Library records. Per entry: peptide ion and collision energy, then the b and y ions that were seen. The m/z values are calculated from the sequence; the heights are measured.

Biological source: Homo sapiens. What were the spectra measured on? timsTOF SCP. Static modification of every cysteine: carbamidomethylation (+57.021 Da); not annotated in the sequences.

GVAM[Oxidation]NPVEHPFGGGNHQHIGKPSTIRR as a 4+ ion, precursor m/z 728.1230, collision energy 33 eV
[
mz[375.170]=66 [b4]
mz[489.213]=61 [b5]
mz[514.322]=48 [y9 2+]
mz[582.852]=33 [y10 2+]
mz[715.410]=100 [y12 2+]
mz[729.437]=11 [y6]
mz[814.376]=6 [b8]
mz[951.435]=31 [b9]
mz[980.025]=36 [y18 2+]
mz[1048.554]=59 [y19 2+]
]

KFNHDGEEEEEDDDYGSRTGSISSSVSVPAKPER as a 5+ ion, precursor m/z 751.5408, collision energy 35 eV
[
mz[349.203]=89 [y6 2+]
mz[350.164]=68 [b6 2+]
mz[390.214]=20 [b3]
mz[401.214]=65 [y3]
mz[442.253]=83 [y8 2+]
mz[479.207]=93 [b8 2+]
mz[491.788]=13 [y9 2+]
mz[527.273]=62 [b4]
mz[535.304]=82 [y10 2+]
mz[543.728]=100 [b9 2+]
mz[600.346]=62 [y5]
mz[608.249]=39 [b10 2+]
mz[622.336]=13 [y12 2+]
mz[642.299]=47 [b5]
mz[672.771]=56 [b11 2+]
mz[697.399]=57 [y6]
mz[699.321]=35 [b6]
mz[796.468]=52 [y7]
mz[828.363]=41 [b7]
mz[883.500]=20 [y8]
mz[926.843]=66 [b15 2+]
mz[951.506]=53 [y19 2+]
mz[957.406]=70 [b8]
mz[1069.600]=32 [y10]
mz[1086.449]=28 [b9]
mz[1205.578]=58 [y23 2+]
]

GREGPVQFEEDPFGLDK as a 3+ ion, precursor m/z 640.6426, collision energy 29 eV
[
mz[249.127]=17 [b5 2+]
mz[262.140]=17 [y2]
mz[290.160]=21 [y5 2+]
mz[298.661]=25 [b6 2+]
mz[338.687]=34 [y6 2+]
mz[343.172]=14 [b3]
mz[362.690]=58 [b7 2+]
mz[396.200]=15 [y7 2+]
mz[400.194]=17 [b4]
mz[432.245]=24 [y4]
mz[436.225]=26 [b8 2+]
mz[497.247]=12 [b5]
mz[500.746]=29 [b9 2+]
mz[525.243]=26 [y9 2+]
mz[565.267]=33 [b10 2+]
mz[579.314]=16 [y5]
mz[596.315]=69 [b6]
mz[598.777]=26 [y10 2+]
mz[622.781]=29 [b11 2+]
mz[662.806]=13 [y11 2+]
mz[671.307]=24 [b12 2+]
mz[676.366]=71 [y6]
mz[724.374]=100 [b7]
mz[760.867]=20 [y13 2+]
mz[773.352]=15 [b14 2+]
mz[791.393]=29 [y7]
mz[829.894]=15 [b15 2+]
mz[871.442]=11 [b8]
mz[920.436]=55 [y8]
mz[1000.485]=4 [b9]
mz[1049.479]=27 [y9]
mz[1196.547]=23 [y10]
]